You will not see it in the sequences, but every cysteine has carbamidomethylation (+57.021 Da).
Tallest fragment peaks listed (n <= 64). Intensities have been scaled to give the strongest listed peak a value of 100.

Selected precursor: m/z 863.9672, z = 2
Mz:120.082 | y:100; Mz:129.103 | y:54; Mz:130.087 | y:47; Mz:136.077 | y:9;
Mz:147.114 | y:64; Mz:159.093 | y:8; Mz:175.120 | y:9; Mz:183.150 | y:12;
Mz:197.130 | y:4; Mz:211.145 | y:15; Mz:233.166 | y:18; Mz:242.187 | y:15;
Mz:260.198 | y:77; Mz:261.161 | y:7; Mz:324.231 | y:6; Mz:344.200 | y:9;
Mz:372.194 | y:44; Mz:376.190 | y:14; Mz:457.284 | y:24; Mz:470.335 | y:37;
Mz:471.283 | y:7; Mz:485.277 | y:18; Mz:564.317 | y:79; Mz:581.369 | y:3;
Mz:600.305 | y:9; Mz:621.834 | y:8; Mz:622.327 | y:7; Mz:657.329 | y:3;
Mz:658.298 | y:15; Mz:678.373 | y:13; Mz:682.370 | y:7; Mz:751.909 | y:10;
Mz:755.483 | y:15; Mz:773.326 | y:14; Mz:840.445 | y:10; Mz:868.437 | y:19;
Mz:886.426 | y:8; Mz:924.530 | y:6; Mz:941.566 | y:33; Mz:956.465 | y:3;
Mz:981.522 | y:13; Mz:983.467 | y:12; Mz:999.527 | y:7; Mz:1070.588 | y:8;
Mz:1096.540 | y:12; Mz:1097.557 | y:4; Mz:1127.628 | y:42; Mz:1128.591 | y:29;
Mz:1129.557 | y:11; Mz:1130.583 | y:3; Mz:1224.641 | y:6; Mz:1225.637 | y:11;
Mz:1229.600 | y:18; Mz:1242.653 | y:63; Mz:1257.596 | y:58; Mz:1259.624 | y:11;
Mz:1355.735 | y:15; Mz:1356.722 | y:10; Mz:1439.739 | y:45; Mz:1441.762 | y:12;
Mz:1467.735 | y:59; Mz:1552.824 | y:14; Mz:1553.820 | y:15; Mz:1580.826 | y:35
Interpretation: [Gln->pyro-Glu]-QLFIDGEWREPILK
Probability: 0.99
PTMs: cyclisation to pyroglutamate on the N-terminus; Molecular formula: C82H123N19O22; Mass error: +6.3 ppm; Explained intensity: 83%; Backbone bonds with an ion: 10 of 13; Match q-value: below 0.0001; Observed mass: 1725.920 Da
Fragment matches: imm F 120.082, y1-H2O 129.103, y1-NH3 130.087, y1 147.114, imm W 159.093, internal-PI-CO 183.150, a2 197.130, internal-PI 211.145, internal-LF-CO 233.166, y2-H2O 242.187, y2 260.198, internal-LF 261.161, internal-PIL 324.231, a3 344.200, b3 372.194, internal-FID 376.190, a4 457.284, y4 470.335, y7++ 471.283, b4 485.277, y9++ 564.317, y5-H2O 581.369, b5 600.305, y10++ 621.834, b6 657.329, y11++ 678.373, y12++ 751.909, y6 755.483, y7-NH3 924.530, y7 941.566, y9 1127.628, y10-H2O 1224.641, y10-NH3 1225.637, a10 1229.600, y10 1242.653, b10 1257.596, y11 1355.735, a12 1439.739, b12 1467.735, a13 1552.824, a13 M+1 1553.820, b13 1580.826

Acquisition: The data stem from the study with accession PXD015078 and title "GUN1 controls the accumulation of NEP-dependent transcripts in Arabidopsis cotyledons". Organism: Arabidopsis thaliana. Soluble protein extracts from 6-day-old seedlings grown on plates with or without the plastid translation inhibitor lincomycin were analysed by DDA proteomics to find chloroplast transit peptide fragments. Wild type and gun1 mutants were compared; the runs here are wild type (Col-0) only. Digested with trypsin. The spectra were recorded on Q Exactive.